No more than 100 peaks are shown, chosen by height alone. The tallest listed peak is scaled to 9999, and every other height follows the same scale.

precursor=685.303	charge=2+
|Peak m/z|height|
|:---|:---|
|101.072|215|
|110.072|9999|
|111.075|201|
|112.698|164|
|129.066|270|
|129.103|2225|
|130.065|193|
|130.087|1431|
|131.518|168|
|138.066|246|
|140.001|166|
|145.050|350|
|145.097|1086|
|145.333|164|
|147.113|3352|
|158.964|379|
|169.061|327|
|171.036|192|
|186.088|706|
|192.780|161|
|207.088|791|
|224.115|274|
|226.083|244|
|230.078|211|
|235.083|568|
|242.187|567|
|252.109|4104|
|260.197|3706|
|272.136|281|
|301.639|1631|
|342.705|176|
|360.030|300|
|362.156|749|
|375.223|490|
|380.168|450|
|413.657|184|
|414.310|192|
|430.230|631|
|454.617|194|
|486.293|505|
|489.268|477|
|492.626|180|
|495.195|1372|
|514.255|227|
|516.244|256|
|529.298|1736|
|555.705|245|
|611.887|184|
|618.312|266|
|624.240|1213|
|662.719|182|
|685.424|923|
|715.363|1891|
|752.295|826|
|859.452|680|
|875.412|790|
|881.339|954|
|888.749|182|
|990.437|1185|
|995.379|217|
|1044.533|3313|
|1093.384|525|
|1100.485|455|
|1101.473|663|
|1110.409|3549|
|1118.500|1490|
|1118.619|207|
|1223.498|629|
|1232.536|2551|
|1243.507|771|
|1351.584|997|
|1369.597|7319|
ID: HNQDEQENDLK
Estimated probability: 0.99
Not ruled out: none
Modified residues: none; Chemical formula: C54H84N18O24; Matched intensity: 71%; Bonds covered: 10 of 10; Precursor neutral mass: 1368.591 Da; Residues whose order the peaks leave open: none
Peak identities:
* 110.07 = imm H
* 1369.60 = precursor+
* 252.11 = b2+
* 260.20 = y2+
* 1110.41 = b9+
* 147.11 = y1+
* 1232.54 = y10+
* 129.10 = y1-H2O+
* 1118.50 = y9+
* 130.09 = y1-NH3+
* 495.20 = b4+
* 624.24 = b5+
* 990.44 = y8+
* 881.34 = b7+
* 752.30 = b6+
* 875.41 = y7+
* 362.16 = b3-H2O+
* 1101.47 = y9-NH3+
* 1223.50 = b10+
* 235.08 = b2-NH3+
* 242.19 = y2-H2O+
* 1093.38 = b9-NH3+
* 375.22 = y3+
* 489.27 = y4+
* 1100.49 = y9-H2O+
* 380.17 = b3+
* 224.12 = a2+
* 618.31 = y5+
* 555.71 = b9++
* 995.38 = b8+
* 101.07 = imm Q
* 230.08 = internal-ND
* 111.08 = imm H isotope

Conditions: The sample originates from Xenopus laevis. Experimental condition: material: calvaria bone (frontoparietal); time: stage NF60 (metamorphic tadpole). The proteins had been digested by trypsin. Data acquired on Q Exactive HF-X. Fragment peaks have been charge-reduced to 1+ wherever their charge could be determined.